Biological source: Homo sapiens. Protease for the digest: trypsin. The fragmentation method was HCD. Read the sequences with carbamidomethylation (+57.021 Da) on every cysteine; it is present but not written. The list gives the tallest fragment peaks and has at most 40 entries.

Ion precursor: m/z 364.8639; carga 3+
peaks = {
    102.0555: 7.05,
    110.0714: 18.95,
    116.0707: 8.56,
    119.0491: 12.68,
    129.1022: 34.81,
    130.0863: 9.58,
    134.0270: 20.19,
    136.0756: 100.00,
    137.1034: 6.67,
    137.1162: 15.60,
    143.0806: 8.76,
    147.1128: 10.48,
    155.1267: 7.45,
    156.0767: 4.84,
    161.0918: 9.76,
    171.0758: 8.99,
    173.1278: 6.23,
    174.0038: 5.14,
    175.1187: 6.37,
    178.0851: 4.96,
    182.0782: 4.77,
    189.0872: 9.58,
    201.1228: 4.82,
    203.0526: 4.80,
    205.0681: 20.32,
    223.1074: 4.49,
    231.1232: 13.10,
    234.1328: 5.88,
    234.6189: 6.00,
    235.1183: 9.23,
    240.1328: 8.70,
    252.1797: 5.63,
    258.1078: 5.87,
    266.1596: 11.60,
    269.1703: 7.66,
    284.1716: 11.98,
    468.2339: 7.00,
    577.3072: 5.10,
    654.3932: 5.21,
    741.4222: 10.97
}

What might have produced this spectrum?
{"YSTSLEKHK": "probable, 95%"}

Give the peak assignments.
E immonium (102.0555) | H immonium (110.0714) | y1-H2O (129.1022) | y1-NH3 (130.0863) | Y immonium (136.0756) | y1 (147.1128) | a2 (223.1074) | y2-H2O (266.1596) | y2 (284.1716) | y5 (654.3932) | y6 (741.4222)

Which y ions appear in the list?
y1, y2, y5 and y6.

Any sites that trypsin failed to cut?
n = 1; after K7.

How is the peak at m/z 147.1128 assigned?
What appears at m/z 147.1128 is y1, namely the last residue (K), charge 1+.